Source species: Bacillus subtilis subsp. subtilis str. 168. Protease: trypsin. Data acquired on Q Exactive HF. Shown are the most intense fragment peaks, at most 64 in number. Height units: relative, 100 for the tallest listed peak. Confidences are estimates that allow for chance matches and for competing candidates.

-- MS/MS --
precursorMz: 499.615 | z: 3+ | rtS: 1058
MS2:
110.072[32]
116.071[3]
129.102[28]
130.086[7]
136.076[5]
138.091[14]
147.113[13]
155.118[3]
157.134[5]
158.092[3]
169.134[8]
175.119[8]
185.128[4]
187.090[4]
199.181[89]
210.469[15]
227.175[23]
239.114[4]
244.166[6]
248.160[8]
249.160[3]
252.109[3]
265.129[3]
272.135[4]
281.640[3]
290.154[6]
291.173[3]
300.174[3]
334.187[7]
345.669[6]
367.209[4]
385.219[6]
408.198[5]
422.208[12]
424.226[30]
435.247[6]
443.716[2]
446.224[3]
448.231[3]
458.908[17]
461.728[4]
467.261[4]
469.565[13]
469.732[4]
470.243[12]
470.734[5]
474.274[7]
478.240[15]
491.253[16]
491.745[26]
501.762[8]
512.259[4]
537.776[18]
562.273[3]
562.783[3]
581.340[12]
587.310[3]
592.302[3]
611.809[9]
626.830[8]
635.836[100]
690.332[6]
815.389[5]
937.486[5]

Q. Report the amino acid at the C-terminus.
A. The residue is lysine (K).

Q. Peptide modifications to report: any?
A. No.

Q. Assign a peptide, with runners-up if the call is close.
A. {"LIPVHNNQPVHTK": 0.99}

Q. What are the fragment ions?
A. y11++ 635.836, a2 199.181, immonium H 110.072, y11+++ 424.226, y1-H2O 129.102, b2 227.175, y9++ 537.776, y1 147.113, y5 581.340, y11-H2O++ 626.830, y2 248.160, internal-PVH 334.187, y1-NH3 130.086, internal-PVHNNQ 690.332, y3 385.219, y8 937.486, y3-H2O 367.209, internal-HT 239.114, y4-NH3 467.261, internal-PVHN 448.231, y2-NH3++ 116.071, y10++ 587.310, internal-HN 252.109, y5++ 291.173, internal-PVHNN 562.273